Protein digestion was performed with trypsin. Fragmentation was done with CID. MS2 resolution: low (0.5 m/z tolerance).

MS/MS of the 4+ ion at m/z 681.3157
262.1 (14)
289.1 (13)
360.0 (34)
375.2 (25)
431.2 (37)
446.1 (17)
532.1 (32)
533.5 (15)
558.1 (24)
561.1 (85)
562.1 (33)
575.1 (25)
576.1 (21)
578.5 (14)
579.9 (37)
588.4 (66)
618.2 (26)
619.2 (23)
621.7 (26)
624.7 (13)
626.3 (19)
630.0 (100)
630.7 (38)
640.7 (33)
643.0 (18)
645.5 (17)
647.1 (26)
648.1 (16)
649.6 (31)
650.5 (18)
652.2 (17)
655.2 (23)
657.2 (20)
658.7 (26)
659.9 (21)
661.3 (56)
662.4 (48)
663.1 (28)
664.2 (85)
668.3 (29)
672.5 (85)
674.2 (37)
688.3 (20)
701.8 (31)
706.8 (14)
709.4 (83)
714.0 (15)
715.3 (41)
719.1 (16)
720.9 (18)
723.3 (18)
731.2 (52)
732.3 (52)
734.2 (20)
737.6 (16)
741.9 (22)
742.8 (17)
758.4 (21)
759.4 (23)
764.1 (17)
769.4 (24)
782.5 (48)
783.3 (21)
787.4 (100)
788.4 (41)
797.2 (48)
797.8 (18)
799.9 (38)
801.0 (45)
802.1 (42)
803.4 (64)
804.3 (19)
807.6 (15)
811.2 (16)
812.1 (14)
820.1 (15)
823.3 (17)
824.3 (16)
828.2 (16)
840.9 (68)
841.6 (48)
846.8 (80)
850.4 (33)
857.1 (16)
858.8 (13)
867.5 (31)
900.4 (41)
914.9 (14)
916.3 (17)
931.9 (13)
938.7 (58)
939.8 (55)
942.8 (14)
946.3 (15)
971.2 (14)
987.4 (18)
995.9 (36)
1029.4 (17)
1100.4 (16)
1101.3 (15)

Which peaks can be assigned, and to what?
289.1 → y2 +NR
360.0 → y3 +A
431.2 → y4 +A
532.1 → y5 +T
661.3 → y6 +E
732.3 → y7 +A
668.3 → y13^2+
846.8 → y23^3+
867.5 → b16^2+
931.9 → b17^2+ +E
995.9 → b18^2+ +Q
803.4 → b14^2+ or y22^3+

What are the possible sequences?
  AIMTYVSCFYHAFAGAEQAETAANR (99%)